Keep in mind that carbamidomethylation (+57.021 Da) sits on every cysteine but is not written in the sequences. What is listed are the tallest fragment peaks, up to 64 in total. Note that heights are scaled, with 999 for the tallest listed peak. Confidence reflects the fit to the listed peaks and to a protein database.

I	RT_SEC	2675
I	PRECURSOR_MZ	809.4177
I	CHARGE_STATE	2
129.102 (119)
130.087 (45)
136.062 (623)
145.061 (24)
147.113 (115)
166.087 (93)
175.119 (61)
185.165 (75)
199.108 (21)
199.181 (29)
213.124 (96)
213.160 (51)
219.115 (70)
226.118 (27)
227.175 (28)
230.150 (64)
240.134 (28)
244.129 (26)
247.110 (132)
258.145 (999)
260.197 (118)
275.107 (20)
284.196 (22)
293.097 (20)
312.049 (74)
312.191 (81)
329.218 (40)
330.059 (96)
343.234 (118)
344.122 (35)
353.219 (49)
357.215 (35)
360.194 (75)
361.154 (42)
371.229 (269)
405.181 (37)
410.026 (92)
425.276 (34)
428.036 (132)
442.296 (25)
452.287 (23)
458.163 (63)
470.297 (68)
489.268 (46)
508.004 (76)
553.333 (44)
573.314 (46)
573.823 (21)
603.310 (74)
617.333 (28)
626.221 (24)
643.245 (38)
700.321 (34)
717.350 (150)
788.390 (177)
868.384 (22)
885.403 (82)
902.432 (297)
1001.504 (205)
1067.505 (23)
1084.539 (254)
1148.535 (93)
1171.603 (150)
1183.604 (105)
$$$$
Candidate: SGLLVM[Oxidation]VNANNNDIK
Match confidence: high, 99%
Other possibilities: none found
Modified residues: oxidation on M6
Theoretical neutral mass: 1616.8192 Da
Error: +1.0 ppm
Matched intensity: 68%
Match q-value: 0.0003
Observed mass: 1616.821 Da
Order taken from the database: S1-G2, N12-D13
Peak identities: y1 = 147.113, y2 = 260.197, y4 = 489.268, y5 = 603.310, y6 = 717.350, y7 = 788.390, y8 = 902.432, y9 = 1001.504, y10 = 1148.535, b2 = 145.061, b3 = 258.145, b4 = 371.229, b5 = 470.297, b6 = 617.333, y1-H2O = 129.102, y1-NH3 = 130.087, y3-H2O = 357.215, y6-NH3 = 700.321, y8-NH3 = 885.403, y10-CH4SO = 1084.539, y11-CH4SO = 1183.604, b3-H2O = 240.134, b4-H2O = 353.219, b5-H2O = 452.287, b6-CH4SO = 553.333, a3 = 230.150, a4 = 343.234, internal LV-CO = 185.165, internal LL-CO = 199.181, internal LV = 213.160, internal VM[Oxidation]-CO = 219.115, internal LL = 227.175, internal VM[Oxidation] = 247.110, internal GLL = 284.196, internal NND = 344.122, internal LVM[Oxidation] = 360.194, internal M[Oxidation]VN = 361.154, internal NNND = 458.163

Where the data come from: Protease used: trypsin.